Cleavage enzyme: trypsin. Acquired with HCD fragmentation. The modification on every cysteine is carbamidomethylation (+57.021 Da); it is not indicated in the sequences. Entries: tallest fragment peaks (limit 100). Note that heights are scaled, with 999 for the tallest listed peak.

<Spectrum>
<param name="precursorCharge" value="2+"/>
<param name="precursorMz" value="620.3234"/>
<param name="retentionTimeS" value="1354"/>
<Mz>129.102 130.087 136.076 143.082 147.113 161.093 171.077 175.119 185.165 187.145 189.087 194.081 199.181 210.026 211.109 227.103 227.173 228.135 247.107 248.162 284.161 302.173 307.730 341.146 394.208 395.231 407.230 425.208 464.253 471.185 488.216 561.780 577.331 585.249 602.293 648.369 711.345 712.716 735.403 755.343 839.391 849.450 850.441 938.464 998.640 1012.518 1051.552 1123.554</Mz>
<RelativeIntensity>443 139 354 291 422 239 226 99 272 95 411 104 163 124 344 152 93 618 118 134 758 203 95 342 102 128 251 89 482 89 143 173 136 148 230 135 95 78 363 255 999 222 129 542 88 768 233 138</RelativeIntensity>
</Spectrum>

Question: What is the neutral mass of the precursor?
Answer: Using (m/z − 1.00728) × 2, the mass is 1238.632 Da.

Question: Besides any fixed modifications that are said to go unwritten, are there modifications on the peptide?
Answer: No, nothing to report.

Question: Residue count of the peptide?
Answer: It has 11 residues.

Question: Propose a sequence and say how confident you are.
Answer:
  VQYNSALGPYK (prob. 0.99)

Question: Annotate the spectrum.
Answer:
129.102,y1-H2O
130.087,y1-NH3
136.076,immonium Y
147.113,y1
211.109,b2-NH3
228.135,b2
407.230,y3
464.253,y4
488.216,b4-NH3
561.780,y10-H2O++
577.331,y5
648.369,y6
735.403,y7
849.450,y8
1012.518,y9
1123.554,y10-NH3

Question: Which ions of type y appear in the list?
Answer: y1, y3, y4, y5, y6, y7, y8 and y9.